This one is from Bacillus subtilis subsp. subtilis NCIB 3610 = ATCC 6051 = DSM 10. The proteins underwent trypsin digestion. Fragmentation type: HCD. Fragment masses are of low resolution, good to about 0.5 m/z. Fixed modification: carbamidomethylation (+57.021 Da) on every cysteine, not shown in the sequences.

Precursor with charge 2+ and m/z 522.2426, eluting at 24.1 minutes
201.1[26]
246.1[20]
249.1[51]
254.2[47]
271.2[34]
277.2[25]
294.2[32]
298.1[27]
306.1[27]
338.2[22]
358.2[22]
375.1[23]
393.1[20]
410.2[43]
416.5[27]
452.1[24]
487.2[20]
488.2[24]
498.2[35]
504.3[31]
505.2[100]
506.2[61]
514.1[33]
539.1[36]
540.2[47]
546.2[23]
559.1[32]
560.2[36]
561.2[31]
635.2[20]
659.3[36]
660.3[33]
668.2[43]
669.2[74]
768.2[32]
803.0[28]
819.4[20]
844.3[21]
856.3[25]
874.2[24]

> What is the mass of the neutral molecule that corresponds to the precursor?
1042.471 Da [(m/z − 1.00728) × 2].

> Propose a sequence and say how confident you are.
EFVESNYR (prob. 99%)

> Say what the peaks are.
* 505.2 = b_4
* 249.1 = a_2
* 668.2 = y_5
* 539.1 = y_4
* 277.2 = b_2
* 452.1 = y_3
* 358.2 = b_3-H2O
* 338.2 = y_2
* 487.2 = b_4-H2O

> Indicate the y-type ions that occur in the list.
y2, y3, y4 and y5.

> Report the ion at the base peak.
Ion b_4 is the peak at m/z 505.2: the first 4 residues (EFVE), charge 1+.

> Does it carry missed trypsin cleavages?
None present.

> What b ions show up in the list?
b2 and b4.